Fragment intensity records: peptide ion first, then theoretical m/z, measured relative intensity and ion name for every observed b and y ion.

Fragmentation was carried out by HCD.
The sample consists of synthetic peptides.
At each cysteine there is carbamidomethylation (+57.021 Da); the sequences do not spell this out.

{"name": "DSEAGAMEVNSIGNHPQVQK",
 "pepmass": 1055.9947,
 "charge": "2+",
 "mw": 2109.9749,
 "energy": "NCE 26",
 "peaks": [[147.113, 3, "y1"], [275.171, 21, "y2"], [332.109, 7, "b3"], [374.240, 12, "y3"], [403.146, 7, "b4"], [460.167, 8, "b5"], [531.205, 32, "b6"], [599.351, 100, "y5"], [662.245, 17, "b7"], [725.376, 6, "y13 2+"], [736.410, 20, "y6"], [790.896, 25, "y14 2+"], [826.415, 15, "y15 2+"], [850.453, 10, "y7"], [854.925, 38, "y16 2+"], [890.444, 38, "y17 2+"], [907.474, 76, "y8"], [954.965, 17, "y18 2+"], [982.942, 11, "b19 2+"], [998.481, 39, "y19 2+"], [1004.399, 11, "b10"], [1020.559, 17, "y9"], [1091.431, 8, "b11"], [1107.591, 27, "y10"], [1221.633, 54, "y11"], [1320.702, 26, "y12"], [1449.745, 21, "y13"], [1512.638, 23, "b15"], [1580.785, 10, "y14"]]}

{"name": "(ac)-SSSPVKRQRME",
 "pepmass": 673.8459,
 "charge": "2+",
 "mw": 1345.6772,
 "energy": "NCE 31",
 "peaks": [[148.060, 5, "y1"], [217.082, 2, "b2"], [279.101, 2, "y2"], [304.114, 3, "b3"], [401.167, 3, "b4"], [424.232, 3, "y6 2+"], [435.202, 4, "y3"], [522.293, 13, "y8 2+"], [534.799, 44, "b9 2+"], [563.261, 10, "y4"], [565.809, 6, "y9 2+"], [600.319, 31, "b10 2+"], [609.325, 100, "y10 2+"], [719.362, 3, "y5"], [784.431, 5, "b7"]]}

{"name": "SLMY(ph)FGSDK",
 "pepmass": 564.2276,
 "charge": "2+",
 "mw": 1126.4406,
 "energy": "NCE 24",
 "peaks": [[147.113, 2, "y1"], [201.123, 39, "b2"], [332.164, 5, "b3"], [349.172, 1, "y3"], [406.193, 5, "y4"], [464.170, 44, "y7 2+"], [520.712, 11, "y8 2+"], [553.262, 15, "y5"], [575.194, 6, "b4"], [796.291, 33, "y6"], [927.332, 100, "y7"]]}

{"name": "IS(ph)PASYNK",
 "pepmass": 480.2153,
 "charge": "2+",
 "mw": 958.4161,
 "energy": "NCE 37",
 "peaks": [[147.113, 63, "y1"], [256.129, 23, "y4 2+"], [261.156, 98, "y2"], [281.090, 24, "b2"], [340.174, 20, "y6 2+"], [424.219, 44, "y3"], [511.251, 100, "y4"], [582.288, 98, "y5"], [679.341, 51, "y6"]]}

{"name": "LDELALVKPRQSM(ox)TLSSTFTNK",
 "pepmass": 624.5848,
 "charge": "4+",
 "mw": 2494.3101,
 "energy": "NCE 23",
 "peaks": [[229.118, 28, "b2"], [358.161, 6, "b3"], [362.203, 6, "y3"], [392.695, 6, "y7 2+"], [509.272, 11, "y4"], [533.624, 33, "b14 3+"], [571.319, 17, "b15 3+"], [600.329, 22, "b16 3+"], [610.320, 17, "y5"], [675.698, 11, "y18 3+"], [697.352, 28, "y6"], [713.393, 11, "y19 3+"], [749.408, 11, "b13 2+"], [756.407, 83, "y20 3+"], [784.384, 100, "y7"], [794.749, 100, "y21 3+"], [799.932, 78, "b14 2+"], [807.401, 11, "y14 2+"], [856.474, 11, "b15 2+"], [899.990, 6, "b16 2+"]]}

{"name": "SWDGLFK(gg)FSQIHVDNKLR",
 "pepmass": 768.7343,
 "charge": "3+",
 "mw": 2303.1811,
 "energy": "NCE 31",
 "peaks": [[175.119, 9, "y1"], [274.119, 45, "b2"], [288.203, 4, "y2"], [389.146, 13, "b3"], [416.298, 2, "y3"], [441.251, 13, "y7 2+"], [446.167, 11, "b4"], [497.793, 5, "y8 2+"], [530.341, 16, "y4"], [559.251, 6, "b5"], [605.339, 14, "y10 2+"], [645.368, 19, "y5"], [678.873, 35, "y11 2+"], [712.354, 3, "b11 2+"], [744.436, 17, "y6"], [799.942, 50, "y12 2+"], [873.476, 89, "y13 2+"], [881.495, 36, "y7"], [930.018, 17, "y14 2+"], [948.457, 5, "b7"], [958.529, 63, "y15 2+"], [994.579, 12, "y8"], [1016.042, 100, "y16 2+"], [1095.526, 3, "b8"], [1122.638, 5, "y9"], [1209.670, 12, "y10"], [1356.738, 12, "y11"]]}

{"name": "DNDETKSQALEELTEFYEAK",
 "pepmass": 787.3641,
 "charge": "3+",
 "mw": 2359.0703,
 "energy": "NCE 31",
 "peaks": [[147.113, 23, "y1"], [218.150, 25, "y2"], [230.077, 22, "b2"], [345.104, 14, "b3"], [347.193, 18, "y3"], [459.694, 3, "b8 2+"], [474.147, 10, "b4"], [495.212, 13, "b9 2+"], [510.256, 31, "y4"], [551.754, 6, "b10 2+"], [575.194, 10, "b5"], [616.276, 10, "b11 2+"], [657.324, 44, "y5"], [786.367, 45, "y6"], [887.415, 100, "y7"], [918.380, 12, "b8"], [989.417, 39, "b9"], [1000.499, 32, "y8"], [1102.501, 15, "b10"], [1129.541, 27, "y9"], [1231.544, 6, "b11"], [1258.584, 19, "y10"], [1360.586, 4, "b12"]]}

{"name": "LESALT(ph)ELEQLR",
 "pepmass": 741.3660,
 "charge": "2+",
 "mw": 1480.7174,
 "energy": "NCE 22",
 "peaks": [[175.119, 38, "y1"], [288.203, 29, "y2"], [330.166, 16, "b3"], [401.203, 19, "b4"], [416.262, 34, "y3"], [514.287, 29, "b5"], [545.304, 65, "y4"], [620.303, 100, "y10 2+"], [658.388, 40, "y5"], [684.824, 12, "y11 2+"], [787.431, 20, "y6"], [824.344, 17, "b7"], [937.428, 18, "b8"], [968.445, 46, "y7"], [1066.470, 15, "b9"], [1081.529, 22, "y8"], [1152.566, 18, "y9"], [1194.529, 18, "b10"], [1307.613, 15, "b11"]]}

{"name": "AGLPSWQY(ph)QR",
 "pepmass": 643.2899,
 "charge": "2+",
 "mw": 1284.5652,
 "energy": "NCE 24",
 "peaks": [[242.150, 3, "b3"], [426.235, 1, "b5"], [522.719, 100, "y7 2+"], [546.207, 2, "y3"], [579.261, 7, "y8 2+"], [674.266, 3, "y4"], [860.345, 4, "y5"], [947.377, 4, "y6"], [1044.430, 13, "y7"]]}